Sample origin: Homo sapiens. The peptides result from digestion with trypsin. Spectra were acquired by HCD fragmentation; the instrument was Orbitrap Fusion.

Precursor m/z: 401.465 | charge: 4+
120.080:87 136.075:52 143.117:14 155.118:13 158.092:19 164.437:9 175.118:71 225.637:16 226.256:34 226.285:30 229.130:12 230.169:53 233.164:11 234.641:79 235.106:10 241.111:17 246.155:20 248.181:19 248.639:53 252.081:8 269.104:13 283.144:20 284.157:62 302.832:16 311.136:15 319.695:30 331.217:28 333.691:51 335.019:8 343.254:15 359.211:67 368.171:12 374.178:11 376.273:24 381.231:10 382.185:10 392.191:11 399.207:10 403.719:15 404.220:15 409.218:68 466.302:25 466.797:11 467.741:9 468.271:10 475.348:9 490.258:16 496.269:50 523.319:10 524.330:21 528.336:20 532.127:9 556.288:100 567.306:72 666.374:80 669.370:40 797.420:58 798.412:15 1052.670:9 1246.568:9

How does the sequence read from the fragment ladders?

A neutral mass of 1601.831 Da follows from the precursor at m/z 401.465 with charge 4+.

Start at 19.018 (water plus a proton) and follow the y series from the C-terminus:
y1 175.118: +156.100 = R
y2 246.155: +71.037 = A
y3 409.218: +163.063 = Y
y4 556.288: +147.070 = F
y5 669.370: +113.082 = L/I
Between the last y ion and the whole peptide (MH+): 933.47 = an unresolved gap

b series read N-terminus first; origin at a proton (1.007):
b1 359.211: +358.204 = E with the terminal +229.16
b2 496.269: +137.058 = H
b3 567.306: +71.037 = A
b4 666.374: +99.068 = V
b5 797.420: +131.046 = M

Joining the ladders at b 797.420 and y 669.370: 137.06 = H

The matched sequence, (+229.16)-EHAVMHLFYAR, has a theoretical mass of 1601.834 Da. These steps cannot tell L from I.

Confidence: almost certain
Annotation:
- imm. F, 120.080
- imm. Y, 136.075
- y1-NH3, 158.092
- y1, 175.118
- y2-NH3, 229.130
- tag ion, 230.169
- int. YA, 235.106
- int. MH-CO, 241.111
- y2, 246.155
- b2²⁺, 248.639
- int. MH, 269.104
- int. FY-CO, 283.144
- b3²⁺, 284.157
- int. FY, 311.136
- a1, 331.217
- b4²⁺, 333.691
- b1, 359.211
- int. VMH, 368.171
- y3-NH3, 392.191
- b5²⁺, 399.207
- y6²⁺, 403.719
- y6²⁺ M+1, 404.220
- y3, 409.218
- b6²⁺, 467.741
- a2, 468.271
- b2, 496.269
- y4, 556.288
- b3, 567.306
- b4, 666.374
- y5, 669.370
- b5, 797.420